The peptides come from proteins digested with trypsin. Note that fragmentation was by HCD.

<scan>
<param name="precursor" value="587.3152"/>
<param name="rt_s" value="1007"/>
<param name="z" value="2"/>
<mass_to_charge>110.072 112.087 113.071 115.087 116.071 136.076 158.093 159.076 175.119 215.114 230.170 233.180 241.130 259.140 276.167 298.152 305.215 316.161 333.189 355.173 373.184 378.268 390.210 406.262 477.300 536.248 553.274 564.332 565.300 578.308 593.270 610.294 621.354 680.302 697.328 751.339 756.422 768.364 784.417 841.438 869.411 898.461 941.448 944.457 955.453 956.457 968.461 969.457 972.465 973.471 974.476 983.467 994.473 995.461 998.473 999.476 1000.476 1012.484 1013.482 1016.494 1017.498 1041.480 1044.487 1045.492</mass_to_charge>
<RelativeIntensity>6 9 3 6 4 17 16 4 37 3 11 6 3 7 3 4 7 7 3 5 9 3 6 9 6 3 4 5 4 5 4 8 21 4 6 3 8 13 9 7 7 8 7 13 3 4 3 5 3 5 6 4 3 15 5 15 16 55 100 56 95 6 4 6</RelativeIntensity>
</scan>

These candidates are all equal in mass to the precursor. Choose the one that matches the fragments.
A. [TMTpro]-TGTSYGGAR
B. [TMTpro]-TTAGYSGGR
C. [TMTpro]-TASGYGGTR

C fits best. The b and y ion matches total 5 for A, 3 for B and 15 for C.

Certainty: very high
Interpreted peaks: Imm-R-NH3 = 112.087, Imm-Y = 136.076, y1-NH3 = 158.093, y1 = 175.119, y2-NH3 = 259.140, y2 = 276.167, intact tag = 305.215, y3-NH3 = 316.161, y3 = 333.189, y4-NH3 = 373.184, a1 = 378.268, y4 = 390.210, b1 = 406.262, b2 = 477.300, y5-NH3 = 536.248, y5 = 553.274, b3 = 564.332, precursor-H2O(2+) = 578.308, y6-NH3 = 593.270, y6 = 610.294, b4 = 621.354, y7-NH3 = 680.302, y7 = 697.328, y8-NH3 = 751.339, a5 = 756.422, y8 = 768.364, b5 = 784.417, b6 = 841.438, b7 = 898.461